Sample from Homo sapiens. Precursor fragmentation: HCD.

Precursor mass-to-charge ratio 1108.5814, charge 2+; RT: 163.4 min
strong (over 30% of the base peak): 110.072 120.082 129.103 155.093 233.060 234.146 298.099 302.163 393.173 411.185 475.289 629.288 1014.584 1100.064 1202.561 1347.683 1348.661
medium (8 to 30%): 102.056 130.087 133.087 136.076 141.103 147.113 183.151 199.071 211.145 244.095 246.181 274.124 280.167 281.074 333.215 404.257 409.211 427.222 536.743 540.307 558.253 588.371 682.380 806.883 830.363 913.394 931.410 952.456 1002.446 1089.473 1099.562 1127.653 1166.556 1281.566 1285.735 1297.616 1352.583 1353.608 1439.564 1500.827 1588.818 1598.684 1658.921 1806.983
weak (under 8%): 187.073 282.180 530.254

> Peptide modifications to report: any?
Yes, it bears carbamidomethylation on C2.

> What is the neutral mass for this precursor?
2215.148 Da, which is the difference m/z − 1.00728 multiplied by 2.

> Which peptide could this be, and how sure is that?
HC(cam)IFASNTSALPISEIAAVSK
Probability: 99%
Could also be: -

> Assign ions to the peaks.
m/z 102.056: imm. E
m/z 110.072: imm. H
m/z 120.082: imm. F
m/z 129.103: y1-H2O
m/z 130.087: y1-NH3
m/z 147.113: y1
m/z 183.151: int. LP-CO
m/z 211.145: int. LP
m/z 234.146: y2
m/z 274.124: int. C(cam)I
m/z 282.180: int. ALP
m/z 298.099: b2
m/z 333.215: y3
m/z 393.173: b3-H2O
m/z 404.257: y4
m/z 411.185: b3
m/z 427.222: int. PISE
m/z 475.289: y5
m/z 530.254: a4
m/z 540.307: int. PISEI
m/z 558.253: b4
m/z 588.371: y6
m/z 629.288: b5
m/z 830.363: b7
m/z 913.394: b8-H2O
m/z 931.410: b8
m/z 1014.584: y10
m/z 1089.473: b10
m/z 1099.562: precursor-H2O 2+
m/z 1100.064: precursor-NH3 2+
m/z 1127.653: y11
m/z 1202.561: b11
m/z 1285.735: y13
m/z 1500.827: y15
m/z 1658.921: y17

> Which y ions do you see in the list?
y1, y2, y3, y4, y5, y6, y10, y11, y13, y15 and y17.

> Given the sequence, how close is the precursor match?
The m/z calculates to 1108.5726, so the error is +7.9 ppm.

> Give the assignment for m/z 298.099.
The ion at m/z 298.099 is b2, corresponding to the first 2 residues (HC), charge 1+.